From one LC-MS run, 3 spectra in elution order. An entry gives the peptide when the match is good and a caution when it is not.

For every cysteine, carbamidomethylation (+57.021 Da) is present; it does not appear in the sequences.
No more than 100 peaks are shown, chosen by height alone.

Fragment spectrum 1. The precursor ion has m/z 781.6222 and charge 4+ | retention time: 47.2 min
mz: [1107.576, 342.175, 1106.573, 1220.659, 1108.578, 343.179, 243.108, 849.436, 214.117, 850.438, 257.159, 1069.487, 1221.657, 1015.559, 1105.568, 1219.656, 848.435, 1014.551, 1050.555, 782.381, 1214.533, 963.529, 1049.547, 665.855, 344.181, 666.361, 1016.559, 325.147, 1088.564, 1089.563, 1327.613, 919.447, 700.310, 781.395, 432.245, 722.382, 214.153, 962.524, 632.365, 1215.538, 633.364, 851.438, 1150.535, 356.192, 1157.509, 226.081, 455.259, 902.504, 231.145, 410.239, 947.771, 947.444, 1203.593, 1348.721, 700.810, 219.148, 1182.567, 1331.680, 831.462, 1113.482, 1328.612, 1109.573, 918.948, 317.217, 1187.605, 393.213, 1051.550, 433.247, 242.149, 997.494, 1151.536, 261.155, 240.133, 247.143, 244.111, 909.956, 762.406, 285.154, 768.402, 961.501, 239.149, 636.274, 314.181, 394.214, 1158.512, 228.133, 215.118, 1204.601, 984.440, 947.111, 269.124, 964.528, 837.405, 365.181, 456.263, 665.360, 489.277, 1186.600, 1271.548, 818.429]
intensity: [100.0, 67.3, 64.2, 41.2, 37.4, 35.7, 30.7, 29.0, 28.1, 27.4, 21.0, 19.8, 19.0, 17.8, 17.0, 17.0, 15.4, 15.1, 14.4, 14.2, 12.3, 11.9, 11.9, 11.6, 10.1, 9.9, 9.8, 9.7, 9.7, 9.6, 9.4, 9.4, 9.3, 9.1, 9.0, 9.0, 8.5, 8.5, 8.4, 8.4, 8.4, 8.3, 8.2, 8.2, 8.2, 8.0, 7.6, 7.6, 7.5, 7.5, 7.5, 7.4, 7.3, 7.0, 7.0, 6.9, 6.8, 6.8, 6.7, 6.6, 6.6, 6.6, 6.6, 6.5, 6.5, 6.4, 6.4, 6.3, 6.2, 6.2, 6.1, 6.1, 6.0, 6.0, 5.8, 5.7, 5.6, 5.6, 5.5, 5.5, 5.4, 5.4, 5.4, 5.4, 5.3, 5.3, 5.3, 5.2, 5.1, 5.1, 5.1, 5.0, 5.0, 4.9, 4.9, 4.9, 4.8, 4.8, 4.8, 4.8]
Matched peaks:
ion	m/z
a4+	257.159
y2+	261.155
b4+	285.154
a5+	314.181
b5+	342.175
b5+ isotope	343.179
b5+ 2nd isotope	344.181
y5+	665.360
y6+	722.382
y7+	837.405
y25+++	947.111
y25+++ isotope	947.444
y25+++ 2nd isotope	947.771
y8+	984.440
y9+	1113.482
y10-CH4SO+	1150.535
y10-CH4SO+ isotope	1151.536
y10+	1214.533
y10+ isotope	1215.538
y11+	1327.613
y11+ isotope	1328.612
Best hit: GAGVGGGNDEREQTLNQLLTEM[Oxidation]DGFKENK (90%)
Formula: C128H207N39O50S | From protein: ATP-dependent zinc metalloprotease FtsH (ftsH, A0A6B9XNC3) | Residues: 289-317 | Stretches of unproven order: G1-V4, G6-L18, F25-E27, N28-K29
Probable second peptide in the scan: VNQIGSISESIDAVK (2+, m/z 780.42): b2+ 214.117, y3+ 317.217, y4+ 432.245, b4+ 455.259, y8+ 848.435, y11+ 1105.568

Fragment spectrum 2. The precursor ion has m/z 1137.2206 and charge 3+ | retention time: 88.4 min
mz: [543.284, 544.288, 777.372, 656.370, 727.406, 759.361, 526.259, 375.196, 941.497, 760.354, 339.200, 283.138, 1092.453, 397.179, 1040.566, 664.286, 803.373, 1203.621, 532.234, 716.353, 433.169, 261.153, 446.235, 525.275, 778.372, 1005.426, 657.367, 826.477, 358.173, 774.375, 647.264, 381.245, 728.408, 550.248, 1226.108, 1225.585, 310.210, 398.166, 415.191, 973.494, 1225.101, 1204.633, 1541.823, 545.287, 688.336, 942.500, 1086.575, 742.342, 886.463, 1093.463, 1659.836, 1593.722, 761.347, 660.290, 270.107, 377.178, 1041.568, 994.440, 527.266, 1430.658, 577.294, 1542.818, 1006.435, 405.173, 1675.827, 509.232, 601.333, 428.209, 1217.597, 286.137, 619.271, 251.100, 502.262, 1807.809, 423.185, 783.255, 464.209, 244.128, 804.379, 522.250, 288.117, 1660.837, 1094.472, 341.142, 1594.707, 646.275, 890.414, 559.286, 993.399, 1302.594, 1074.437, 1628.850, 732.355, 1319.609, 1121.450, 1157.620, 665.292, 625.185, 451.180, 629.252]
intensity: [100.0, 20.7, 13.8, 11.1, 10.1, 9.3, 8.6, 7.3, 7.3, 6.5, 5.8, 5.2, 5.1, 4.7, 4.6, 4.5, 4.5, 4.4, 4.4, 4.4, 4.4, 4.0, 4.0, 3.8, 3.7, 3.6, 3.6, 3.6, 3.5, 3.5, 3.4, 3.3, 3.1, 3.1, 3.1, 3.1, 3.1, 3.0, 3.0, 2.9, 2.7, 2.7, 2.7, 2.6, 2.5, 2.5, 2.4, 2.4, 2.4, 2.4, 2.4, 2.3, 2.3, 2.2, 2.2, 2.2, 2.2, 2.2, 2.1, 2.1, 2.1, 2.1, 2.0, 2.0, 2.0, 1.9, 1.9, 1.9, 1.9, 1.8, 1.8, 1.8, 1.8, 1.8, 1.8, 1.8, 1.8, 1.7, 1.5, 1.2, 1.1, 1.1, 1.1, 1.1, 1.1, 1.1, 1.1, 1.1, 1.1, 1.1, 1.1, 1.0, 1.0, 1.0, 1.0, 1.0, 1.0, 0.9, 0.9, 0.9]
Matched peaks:
ion	m/z
y2-NH3+	244.128
SY internal	251.100
y2+	261.153
b3-H2O+	270.107
PAN internal	283.138
DVA internal	286.137
b3+	288.117
IPV internal	310.210
PLQ internal	339.200
y3-NH3+	358.173
y3+	375.196
YVN internal	377.178
PVIA internal	381.245
PANN internal	397.179
a4+	423.185
b4-H2O+	433.169
y4+	446.235
b4+	451.180
SYVN internal	464.209
PLQY internal	502.262
a5+	522.250
y5-NH3+	526.259
y5-NH3+ isotope	527.266
b5-H2O+	532.234
y5+	543.284
y5+ isotope	544.288
y5+ 2nd isotope	545.287
b5+	550.248
PLQYV internal	601.333
b6-H2O+	646.275
b6-NH3+	647.264
y6+	656.370
y6+ isotope	657.367
b6+	664.286
b6+ isotope	665.292
PLQYVD internal	716.353
y7+	727.406
y7+ isotope	728.408
b7-H2O+	759.361
b7-NH3+	760.354
b7+	777.372
b7+ isotope	778.372
y8+	826.477
y9+	941.497
y9+ isotope	942.500
b9+	973.494
y10+	1040.566
y10+ isotope	1041.568
b10+	1086.575
b11+	1157.620
y11+	1203.621
y11+ isotope	1204.633
y14+	1541.823
y14+ isotope	1542.818
y15+	1628.850
Best hit: EASYVNIPVIAFCDSDSPLQYVDVAIPANNK (99%)
Formula: C152H233N37O50S | From protein: 40S ribosomal protein SA (PTTT1_LOCUS25062, A0A8J9T479) | Residues: 139-169 | Stretches of unproven order: E1-S3, P8-V9, F12-D16, P18-Q20, N30-K31

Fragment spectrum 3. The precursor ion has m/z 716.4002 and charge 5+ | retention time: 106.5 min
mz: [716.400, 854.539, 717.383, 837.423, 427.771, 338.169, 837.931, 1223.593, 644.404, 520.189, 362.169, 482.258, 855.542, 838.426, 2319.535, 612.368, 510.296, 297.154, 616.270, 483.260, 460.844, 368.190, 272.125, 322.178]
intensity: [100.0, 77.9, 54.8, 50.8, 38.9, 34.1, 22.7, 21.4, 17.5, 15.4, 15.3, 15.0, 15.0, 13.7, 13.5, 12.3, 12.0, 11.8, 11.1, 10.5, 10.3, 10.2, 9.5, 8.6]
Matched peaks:
ion	m/z
AAE internal	272.125
y8++	427.771
PIAAE internal	482.258
PEAVI internal	510.296
b6+	612.368
y6+	644.404
p^5	716.400
y8+	854.539
y8+ isotope	855.542
Best hit: TLIQGVAEFCPEAVIAIISNPVNSTVPIAAEILK (60%)

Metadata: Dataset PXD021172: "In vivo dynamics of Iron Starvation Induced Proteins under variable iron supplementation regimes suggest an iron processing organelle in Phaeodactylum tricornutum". The sample material stems from Phaeodactylum tricornutum. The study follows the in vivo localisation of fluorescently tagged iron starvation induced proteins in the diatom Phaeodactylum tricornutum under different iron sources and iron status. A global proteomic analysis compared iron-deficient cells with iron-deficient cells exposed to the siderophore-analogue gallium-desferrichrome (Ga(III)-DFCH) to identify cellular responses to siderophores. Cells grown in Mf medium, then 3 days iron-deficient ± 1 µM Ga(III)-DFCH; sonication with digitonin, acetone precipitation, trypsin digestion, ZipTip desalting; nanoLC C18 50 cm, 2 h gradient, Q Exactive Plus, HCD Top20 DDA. The proteins were cleaved with trypsin. The mass spectrometer used for acquisition was Q Exactive Plus.